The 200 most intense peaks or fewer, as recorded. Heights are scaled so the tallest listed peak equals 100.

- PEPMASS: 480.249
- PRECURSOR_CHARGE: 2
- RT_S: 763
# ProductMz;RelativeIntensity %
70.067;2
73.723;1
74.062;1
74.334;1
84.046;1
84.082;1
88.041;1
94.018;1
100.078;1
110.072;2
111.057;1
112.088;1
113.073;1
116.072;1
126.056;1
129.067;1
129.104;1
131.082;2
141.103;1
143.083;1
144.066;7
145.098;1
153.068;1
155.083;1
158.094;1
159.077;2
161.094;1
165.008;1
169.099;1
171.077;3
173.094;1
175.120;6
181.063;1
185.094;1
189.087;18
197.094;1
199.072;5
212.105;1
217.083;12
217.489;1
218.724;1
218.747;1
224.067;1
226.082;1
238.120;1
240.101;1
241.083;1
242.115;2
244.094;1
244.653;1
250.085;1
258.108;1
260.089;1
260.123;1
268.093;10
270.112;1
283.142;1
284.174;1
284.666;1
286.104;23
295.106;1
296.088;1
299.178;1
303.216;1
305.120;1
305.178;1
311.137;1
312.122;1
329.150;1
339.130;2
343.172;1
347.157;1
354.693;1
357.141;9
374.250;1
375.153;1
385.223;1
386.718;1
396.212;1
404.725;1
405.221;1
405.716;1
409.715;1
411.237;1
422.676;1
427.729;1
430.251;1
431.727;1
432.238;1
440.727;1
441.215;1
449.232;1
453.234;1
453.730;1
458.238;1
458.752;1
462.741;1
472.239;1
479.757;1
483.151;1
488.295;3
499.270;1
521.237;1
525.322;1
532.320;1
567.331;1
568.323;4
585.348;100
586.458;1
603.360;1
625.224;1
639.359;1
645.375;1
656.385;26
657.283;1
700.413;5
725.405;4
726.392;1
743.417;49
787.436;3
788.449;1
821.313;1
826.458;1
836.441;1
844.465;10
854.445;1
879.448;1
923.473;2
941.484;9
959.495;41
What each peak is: {"70.067": "imm(P)", "84.082": "imm(K-NH3)", "112.088": "imm(R-NH3)", "131.082": "internal-SA-CO", "141.103": "internal-AP-CO", "158.094": "y1-NH3", "159.077": "internal-SA", "169.099": "internal-AP", "175.120": "y1", "189.087": "a2", "199.072": "b2-H2O", "212.105": "internal-PN", "217.083": "b2", "242.115": "internal-TSA-H2O", "244.653": "y4++", "260.123": "internal-TSA", "283.142": "internal-APN", "284.666": "y5-NH3++", "286.104": "b3-H2O", "303.216": "y2", "347.157": "a4", "357.141": "b4-H2O", "374.250": "y3", "375.153": "b4", "411.237": "internal-PNAK", "488.295": "y4", "568.323": "y5-NH3", "585.348": "y5", "639.359": "y6-NH3", "656.385": "y6", "657.283": "b7", "725.405": "y7-H2O", "726.392": "y7-NH3", "743.417": "y7", "826.458": "y8-H2O", "844.465": "y8", "959.495": "p"}
Candidate: DTSAPNAKR
Confidence: very high
Chemical formula: C38H66N14O15
Calculated mass: 958.4832 Da
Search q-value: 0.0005
Protein: N(6)-adenosine-methyltransferase non-catalytic subunit METTL14 (METTL14, Q9HCE5)
Location: 56-64
Taxon: Homo sapiens
Neutral mass: 958.483 Da
Order taken from the database: none

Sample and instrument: The sample material stems from Homo sapiens. Conditions of this sample: extract: MHC class I immunoprecipitated peptides. The peptides were analyzed without enzymatic digestion. The peptides were measured on orbitrap.